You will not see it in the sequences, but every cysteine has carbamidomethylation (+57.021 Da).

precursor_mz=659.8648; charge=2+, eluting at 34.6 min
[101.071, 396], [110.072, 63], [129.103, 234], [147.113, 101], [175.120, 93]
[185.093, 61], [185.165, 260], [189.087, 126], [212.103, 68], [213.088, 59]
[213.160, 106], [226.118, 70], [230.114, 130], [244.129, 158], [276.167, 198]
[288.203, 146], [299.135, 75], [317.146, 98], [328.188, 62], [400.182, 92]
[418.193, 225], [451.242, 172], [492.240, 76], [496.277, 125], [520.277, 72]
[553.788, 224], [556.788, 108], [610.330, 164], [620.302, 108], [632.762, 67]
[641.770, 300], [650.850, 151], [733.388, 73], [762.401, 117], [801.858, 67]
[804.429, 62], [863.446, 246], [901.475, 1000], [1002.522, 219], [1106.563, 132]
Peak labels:
- 147.113: y1 +K
- 520.277: y5
- 762.401: y7 +EI
- 863.446: y8 +T
- 496.277: y9²⁺ +K
- 1106.563: y10 +D
- 553.788: y10²⁺
- 610.330: y11²⁺ +L
- 213.160: b2 +VL
- 328.188: b3 +D
- 129.103: y1-H2O
- 185.165: a2
Peptide call: VLDKTEITNSAK
Probability: 99%
Lower-ranked matches: n/a
Modifications: none
Elemental formula: C56H99N15O21
Calculated mass: 1317.7140 Da
Precursor error: +0.8 ppm
Matched intensity: 29%
Cleavages seen: 7 of 11
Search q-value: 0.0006
Protein match: glucuronosyltransferase (WBGene00091933, A0A2A6CZ85)
Neutral mass: 1317.715 Da
Likely interfering peptide: TSQTPALQTDTR (2+, m/z 659.84): y1 175.120, b2 189.087, y2 276.167, b3 317.146, b4 418.193, y4 492.240, y5 620.302, y6 733.388, y8 901.475, y9 1002.522

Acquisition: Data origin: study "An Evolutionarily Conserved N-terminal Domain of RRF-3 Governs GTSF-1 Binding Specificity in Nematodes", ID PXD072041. Organisms in this study: Caenorhabditis briggsae and Pristionchus pacificus. Sample details: material: whole animals (gravid adults); genotype: wild type; treatment: IgG control (rabbit IgG); time: adult; extract: immunoprecipitation. The peptides come from proteins digested with trypsin. The instrument was Q Exactive Plus, and the fragmentation method was HCD.